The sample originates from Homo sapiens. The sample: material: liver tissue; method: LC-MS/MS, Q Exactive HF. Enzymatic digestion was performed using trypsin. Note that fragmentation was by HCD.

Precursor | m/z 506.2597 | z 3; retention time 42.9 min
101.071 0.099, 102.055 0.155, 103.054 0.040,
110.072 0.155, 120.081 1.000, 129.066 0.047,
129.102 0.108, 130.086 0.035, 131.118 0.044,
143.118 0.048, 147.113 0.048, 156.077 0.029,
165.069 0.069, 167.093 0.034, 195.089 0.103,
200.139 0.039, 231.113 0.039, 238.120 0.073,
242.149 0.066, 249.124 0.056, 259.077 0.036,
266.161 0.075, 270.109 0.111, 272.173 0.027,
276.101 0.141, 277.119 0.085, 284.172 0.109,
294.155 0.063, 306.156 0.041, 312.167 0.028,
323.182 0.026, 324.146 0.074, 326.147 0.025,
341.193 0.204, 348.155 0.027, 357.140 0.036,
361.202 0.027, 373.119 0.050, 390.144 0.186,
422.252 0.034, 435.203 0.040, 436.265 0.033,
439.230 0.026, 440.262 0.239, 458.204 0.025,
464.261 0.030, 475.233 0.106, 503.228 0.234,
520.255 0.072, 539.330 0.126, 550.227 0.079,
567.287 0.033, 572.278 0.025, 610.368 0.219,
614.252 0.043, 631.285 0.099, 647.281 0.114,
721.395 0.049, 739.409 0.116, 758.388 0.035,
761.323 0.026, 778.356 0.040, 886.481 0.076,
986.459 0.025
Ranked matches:
  M(+15.99)QNIQFEAVVGHK	0.99
Mods: oxidation on M1
Matched intensity: 77%
Backbone bonds with an ion: 11 of 12
Source protein: 17-beta-hydroxysteroid dehydrogenase 13 (HSD17B13, Q7Z5P4)
Residues: 284-296
Protein's organism: Homo sapiens
Residues the ladder does not order: M1-Q2
Peak identities: imm Q 101.071, imm E 102.055, imm H 110.072, imm F 120.081, y1-H2O 129.102, y1-NH3 130.086, y1 147.113, internal-GH-CO 167.093, internal-GH 195.089, internal-IQ 242.149, internal-FE-CO 249.124, b2-NH3 259.077, y2-H2O 266.161, b2 276.101, internal-FE 277.119, y2 284.172, internal-VGH 294.155, y3-H2O 323.182, b3-CH4SO 326.147, y3 341.193, internal-FEA 348.155, y7-H2O(2+) 361.202, b3-NH3 373.119, b3 390.144, y4-H2O 422.252, b4-CH4SO 439.230, y4 440.262, a4 475.233, b4 503.228, y5 539.330, b5-CH4SO 567.287, y6 610.368, b5 631.285, y7-H2O 721.395, y7 739.409, b6-NH3 761.323, b6 778.356, y8 886.481